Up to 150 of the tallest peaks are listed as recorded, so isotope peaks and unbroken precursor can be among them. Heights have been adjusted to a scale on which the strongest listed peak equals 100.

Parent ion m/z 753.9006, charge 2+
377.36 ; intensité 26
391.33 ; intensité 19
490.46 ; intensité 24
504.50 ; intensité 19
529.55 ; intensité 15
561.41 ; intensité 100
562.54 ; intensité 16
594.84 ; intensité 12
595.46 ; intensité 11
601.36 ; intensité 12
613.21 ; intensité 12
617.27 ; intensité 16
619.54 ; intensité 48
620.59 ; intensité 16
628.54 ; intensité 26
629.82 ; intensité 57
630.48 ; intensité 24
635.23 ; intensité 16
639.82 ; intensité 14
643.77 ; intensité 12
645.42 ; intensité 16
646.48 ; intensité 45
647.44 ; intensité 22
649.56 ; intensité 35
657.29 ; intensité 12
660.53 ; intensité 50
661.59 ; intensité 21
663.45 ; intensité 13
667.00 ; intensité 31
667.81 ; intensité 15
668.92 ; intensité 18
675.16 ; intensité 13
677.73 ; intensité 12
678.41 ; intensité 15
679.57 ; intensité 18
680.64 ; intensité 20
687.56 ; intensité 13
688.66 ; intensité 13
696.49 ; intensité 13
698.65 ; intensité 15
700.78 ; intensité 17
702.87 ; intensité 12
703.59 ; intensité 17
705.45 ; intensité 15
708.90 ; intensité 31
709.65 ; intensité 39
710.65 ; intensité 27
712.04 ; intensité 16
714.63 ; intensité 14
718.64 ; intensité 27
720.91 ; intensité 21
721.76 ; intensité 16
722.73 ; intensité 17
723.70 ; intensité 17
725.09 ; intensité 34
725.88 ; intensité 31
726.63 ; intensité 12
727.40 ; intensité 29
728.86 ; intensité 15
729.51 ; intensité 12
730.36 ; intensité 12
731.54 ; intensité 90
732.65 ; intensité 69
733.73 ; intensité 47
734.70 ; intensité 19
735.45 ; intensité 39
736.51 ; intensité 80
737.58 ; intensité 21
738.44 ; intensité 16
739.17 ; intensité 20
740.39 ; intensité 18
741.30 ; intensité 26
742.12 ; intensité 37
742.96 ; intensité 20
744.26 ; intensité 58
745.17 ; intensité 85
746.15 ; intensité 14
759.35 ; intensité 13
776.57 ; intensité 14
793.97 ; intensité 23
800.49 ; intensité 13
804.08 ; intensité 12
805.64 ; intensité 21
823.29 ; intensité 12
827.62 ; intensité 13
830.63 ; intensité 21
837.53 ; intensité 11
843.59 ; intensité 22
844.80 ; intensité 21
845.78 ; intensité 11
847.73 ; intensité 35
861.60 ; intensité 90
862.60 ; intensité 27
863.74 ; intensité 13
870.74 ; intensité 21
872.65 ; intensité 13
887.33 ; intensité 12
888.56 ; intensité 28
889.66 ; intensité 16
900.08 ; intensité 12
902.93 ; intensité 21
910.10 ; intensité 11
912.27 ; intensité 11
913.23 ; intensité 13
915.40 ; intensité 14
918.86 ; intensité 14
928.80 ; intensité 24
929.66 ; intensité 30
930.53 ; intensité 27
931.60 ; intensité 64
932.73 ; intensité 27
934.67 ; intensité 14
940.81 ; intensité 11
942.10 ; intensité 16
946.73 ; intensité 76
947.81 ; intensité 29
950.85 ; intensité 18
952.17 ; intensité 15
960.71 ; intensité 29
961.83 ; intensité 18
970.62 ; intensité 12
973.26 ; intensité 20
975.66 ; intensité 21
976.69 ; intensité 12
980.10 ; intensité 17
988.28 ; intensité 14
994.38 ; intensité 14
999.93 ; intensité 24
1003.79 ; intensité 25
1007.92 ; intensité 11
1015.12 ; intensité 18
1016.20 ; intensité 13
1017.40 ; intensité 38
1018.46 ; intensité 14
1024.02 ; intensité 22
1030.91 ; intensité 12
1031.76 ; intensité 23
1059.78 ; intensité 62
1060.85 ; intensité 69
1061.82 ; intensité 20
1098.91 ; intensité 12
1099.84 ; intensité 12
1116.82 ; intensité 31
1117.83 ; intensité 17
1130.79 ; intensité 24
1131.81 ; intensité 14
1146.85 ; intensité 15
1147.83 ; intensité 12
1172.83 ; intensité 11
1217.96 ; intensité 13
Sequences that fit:
  GYNIQSLAVGLSER (firm, 99%)
Molecular formula: C65H107N19O22
Monoisotopic mass: 1505.7838 Da
Matched intensity: 25%
Bonds covered: 9 of 13
Precursor neutral mass: 1505.787 Da
Residues the ladder does not order: G1-N3, S12-R14
Annotated peaks:
y_3 391.33
y_4 504.50
y_5 561.41
y_5 M+1 562.54
b_6-H2O 645.42
b_6-NH3 646.48
b_6-NH3 M+1 647.44
y_6 660.53
y_6 M+1 661.59
b_6 663.45
y_7 731.54
precursor-H2O++ 745.17
b_7 776.57
b_8 847.73
y_9 931.60
y_9 M+1 932.73
b_9 946.73
b_9 M+1 947.81
b_10 1003.79
y_10 1059.78
b_11 1116.82
b_11 M+1 1117.83
y_11 1172.83

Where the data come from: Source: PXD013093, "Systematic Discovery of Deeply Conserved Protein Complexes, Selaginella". Organism: Selaginella moellendorffii. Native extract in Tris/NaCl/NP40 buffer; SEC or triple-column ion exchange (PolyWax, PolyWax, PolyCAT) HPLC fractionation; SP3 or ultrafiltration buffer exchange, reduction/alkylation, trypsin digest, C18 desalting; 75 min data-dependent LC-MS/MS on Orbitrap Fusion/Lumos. Sample conditions: run type: fraction series; material: green tissue; extract: native protein extract, size exclusion chromatography; fraction: SEC fraction 06. The protease used was trypsin. Source instrument: Orbitrap Fusion Lumos. MS2 resolution: low (0.5 m/z tolerance).